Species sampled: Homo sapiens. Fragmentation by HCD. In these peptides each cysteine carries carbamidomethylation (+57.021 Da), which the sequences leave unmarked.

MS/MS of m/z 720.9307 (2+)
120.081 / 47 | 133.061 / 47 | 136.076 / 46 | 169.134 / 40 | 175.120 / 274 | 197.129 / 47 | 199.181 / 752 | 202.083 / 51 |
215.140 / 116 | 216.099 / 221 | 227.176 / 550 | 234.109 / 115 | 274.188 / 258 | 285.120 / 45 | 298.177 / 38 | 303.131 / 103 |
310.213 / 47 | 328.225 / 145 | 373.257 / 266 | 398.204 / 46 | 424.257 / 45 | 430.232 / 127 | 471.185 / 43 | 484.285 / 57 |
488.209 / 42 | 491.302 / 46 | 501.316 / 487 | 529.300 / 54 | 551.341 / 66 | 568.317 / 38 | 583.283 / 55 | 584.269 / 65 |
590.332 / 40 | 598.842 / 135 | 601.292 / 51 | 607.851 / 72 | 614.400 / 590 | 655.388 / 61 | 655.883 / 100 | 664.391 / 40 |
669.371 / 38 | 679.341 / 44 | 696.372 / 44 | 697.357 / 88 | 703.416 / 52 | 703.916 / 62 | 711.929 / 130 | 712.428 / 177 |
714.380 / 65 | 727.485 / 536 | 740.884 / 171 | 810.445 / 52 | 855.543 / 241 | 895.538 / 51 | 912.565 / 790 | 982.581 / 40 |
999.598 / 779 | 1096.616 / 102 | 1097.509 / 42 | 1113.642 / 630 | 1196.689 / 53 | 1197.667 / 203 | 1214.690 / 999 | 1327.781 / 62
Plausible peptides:
1. ILTNSGQLLQVVR [99%]
Formula: C63H113N19O19
Theoretical neutral mass: 1439.8460 Da
Matched intensity: 88%
Backbone bonds with an ion: 12 of 12
Protein: Transcription initiation factor IIA subunit 1 (GTF2A1, P52655)
Position in protein: 155-167
Taxon: Homo sapiens
Observed mass: 1439.847 Da
Order taken from the database: none
Fragment assignments:
y1+	175.12
y2+	274.19
y3+	373.26
y4+	501.32
y5+	614.40
y6+	727.49
y7+	855.54
y8+	912.57
y9+	999.60
y10+	1113.64
y11+	1214.69
y11++	607.85
y12+	1327.78
y12++	664.39
b2+	227.18
b3+	328.23
b5+	529.30
b7+	714.38
y4-NH3+	484.29
y8-NH3+	895.54
y9-H2O++	491.30
y10-NH3+	1096.62
y11-H2O+	1196.69
y11-NH3+	1197.67
y11-H2O++	598.84
y12-H2O++	655.39
y12-NH3++	655.88
b3-H2O+	310.21
b4-H2O+	424.26
b7-H2O+	696.37
b7-NH3+	697.36
b8-NH3+	810.45
a2+	199.18
parent-H2O++	711.93
internal LT-H2O	197.13
internal NS	202.08
internal LT	215.14
internal TN	216.10
internal TNS-H2O	285.12
internal TNS	303.13
parent-H2O++ isotope	712.43